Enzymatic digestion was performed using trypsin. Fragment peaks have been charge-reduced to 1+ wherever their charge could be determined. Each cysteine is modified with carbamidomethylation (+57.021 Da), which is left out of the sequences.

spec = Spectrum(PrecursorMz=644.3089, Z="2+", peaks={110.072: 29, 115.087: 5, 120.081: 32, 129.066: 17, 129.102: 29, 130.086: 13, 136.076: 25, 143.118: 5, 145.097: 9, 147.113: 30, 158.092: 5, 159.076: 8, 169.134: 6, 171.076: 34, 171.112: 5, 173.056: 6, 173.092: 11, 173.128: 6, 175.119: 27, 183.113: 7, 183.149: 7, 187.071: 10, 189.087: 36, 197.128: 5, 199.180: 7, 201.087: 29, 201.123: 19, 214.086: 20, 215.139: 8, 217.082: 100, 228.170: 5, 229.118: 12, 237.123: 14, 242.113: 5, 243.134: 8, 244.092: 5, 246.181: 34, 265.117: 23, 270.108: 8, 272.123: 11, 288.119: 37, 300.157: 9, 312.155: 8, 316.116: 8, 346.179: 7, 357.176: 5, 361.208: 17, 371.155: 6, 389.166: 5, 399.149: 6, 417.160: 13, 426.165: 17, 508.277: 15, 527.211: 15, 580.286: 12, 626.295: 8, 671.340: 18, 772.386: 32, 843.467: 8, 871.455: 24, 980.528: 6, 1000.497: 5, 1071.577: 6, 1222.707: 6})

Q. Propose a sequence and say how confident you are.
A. TDAEVTYFDVK (prob. 99%)

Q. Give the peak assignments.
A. [(120.08, "imm. F"), (129.10, "y1-H2O"), (130.09, "y1-NH3"), (136.08, "imm. Y"), (147.11, "y1"), (159.08, "int DA-CO"), (173.09, "int AE-CO"), (173.13, "int VT-CO"), (183.11, "int VT-H2O"), (187.07, "int DA"), (189.09, "a2"), (201.09, "int AE"), (201.12, "int VT"), (217.08, "b2"), (228.17, "y2-H2O"), (229.12, "int EV"), (237.12, "int TY-CO"), (246.18, "y2"), (265.12, "int TY"), (270.11, "b3-H2O"), (288.12, "b3"), (300.16, "int AEV"), (316.12, "int DAE"), (361.21, "y3"), (389.17, "a4"), (399.15, "b4-H2O"), (417.16, "b4"), (426.17, "int YFD"), (508.28, "y4"), (527.21, "int TYFD"), (671.34, "y5"), (772.39, "y6"), (871.46, "y7"), (1000.50, "y8")]

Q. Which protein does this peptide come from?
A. Uncharacterized protein LOC118261884 isoform X2 (LOC118261884, A0A9R0E1Z5, Spodoptera frugiperda), residues 126 to 136; it is shared, with other genes numbering 1.

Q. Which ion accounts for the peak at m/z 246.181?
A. The peak at m/z 246.181 belongs to y2, i.e. the last 2 residues (VK), charge 1+.